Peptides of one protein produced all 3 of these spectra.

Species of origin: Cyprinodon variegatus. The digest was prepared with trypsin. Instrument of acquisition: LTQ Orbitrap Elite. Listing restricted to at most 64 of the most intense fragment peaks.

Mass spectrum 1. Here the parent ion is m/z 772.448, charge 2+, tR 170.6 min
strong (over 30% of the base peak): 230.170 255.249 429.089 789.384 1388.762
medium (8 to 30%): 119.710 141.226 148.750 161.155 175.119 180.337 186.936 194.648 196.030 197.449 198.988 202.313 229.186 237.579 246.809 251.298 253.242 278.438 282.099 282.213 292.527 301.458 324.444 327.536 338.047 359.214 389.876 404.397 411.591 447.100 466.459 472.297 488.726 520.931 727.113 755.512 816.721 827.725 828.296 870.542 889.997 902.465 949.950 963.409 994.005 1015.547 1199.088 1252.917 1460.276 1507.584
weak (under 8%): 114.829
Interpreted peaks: 175.119 (y1 +R) | 755.512 (y7) | 870.542 (y8 +D) | 359.214 (b1 +[TMT6plex]-E) | 472.297 (b2 +L) | 789.384 (b5 +SDD) | 902.465 (b6 +L) | 1015.547 (b7 +L) | 230.170 (intact tag)
Leading candidate: [TMT6plex]-ELSDDLLLALGR
Confidence in the match: 0.99

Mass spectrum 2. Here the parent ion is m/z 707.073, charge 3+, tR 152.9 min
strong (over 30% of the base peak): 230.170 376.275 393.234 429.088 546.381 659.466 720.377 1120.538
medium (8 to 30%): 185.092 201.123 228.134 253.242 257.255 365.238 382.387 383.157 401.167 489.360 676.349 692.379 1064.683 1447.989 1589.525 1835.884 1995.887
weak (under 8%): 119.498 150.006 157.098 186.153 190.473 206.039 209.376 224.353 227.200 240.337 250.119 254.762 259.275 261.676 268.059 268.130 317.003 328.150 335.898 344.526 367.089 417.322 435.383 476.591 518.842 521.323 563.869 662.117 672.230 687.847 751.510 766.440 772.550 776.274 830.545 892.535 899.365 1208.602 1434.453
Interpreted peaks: 376.275 (y1 +K[TMT6plex]) | 489.360 (y2 +L) | 546.381 (y3 +G) | 659.466 (y4 +L) | 772.550 (y5 +I) | 393.234 (b1 +[TMT6plex]-Y) | 720.377 (b4 +PTE) | 1120.538 (b8) | 365.238 (a1) | 692.379 (a4) | 157.098 (internal PS-CO) | 185.092 (internal PS) | 228.134 (internal IN) | 328.150 (internal PTE) | 401.167 (internal PSTD) | 230.170 (intact tag)
Leading candidate: [TMT6plex]-YPTEPSTDINILGLK[TMT6plex]
Confidence in the match: 0.99

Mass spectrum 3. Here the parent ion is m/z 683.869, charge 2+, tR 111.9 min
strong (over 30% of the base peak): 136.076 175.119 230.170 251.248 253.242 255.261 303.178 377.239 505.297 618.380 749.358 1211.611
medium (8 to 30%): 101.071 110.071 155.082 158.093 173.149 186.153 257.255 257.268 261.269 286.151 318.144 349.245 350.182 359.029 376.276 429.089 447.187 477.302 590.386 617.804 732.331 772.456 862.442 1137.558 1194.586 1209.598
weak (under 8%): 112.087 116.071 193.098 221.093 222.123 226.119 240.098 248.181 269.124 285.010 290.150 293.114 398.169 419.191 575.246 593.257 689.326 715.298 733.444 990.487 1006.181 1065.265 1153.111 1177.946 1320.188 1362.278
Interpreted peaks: 175.119 (y1 +R) | 303.178 (y2 +Q) | 749.358 (y6) | 862.442 (y7 +I) | 377.239 (b1 +[TMT6plex]-F) | 505.297 (b2 +Q) | 618.380 (b3 +I) | 772.456 (b5 +PG) | 158.093 (y1-NH3) | 286.151 (y2-NH3) | 318.144 (y5-NH3++) | 732.331 (y6-NH3) | 349.245 (a1) | 477.302 (a2) | 590.386 (a3) | 447.187 (internal PGYE) | 575.246 (internal PGYEQ) | 101.071 (Imm-Q) | 112.087 (Imm-R-NH3) | 136.076 (Imm-Y) | 230.170 (intact tag)
Leading candidate: [TMT6plex]-FQIPGYEQR
Confidence in the match: 0.99

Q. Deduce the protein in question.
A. Apolipoprotein Ba (A0A3Q2DN84).

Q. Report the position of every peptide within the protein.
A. YPTEPSTDINILGLK (47-61), FQIPGYEQR (182-190), ELSDDLLLALGR (248-259).

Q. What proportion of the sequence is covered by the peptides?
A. Together they cover 36 out of 420 residues (9%).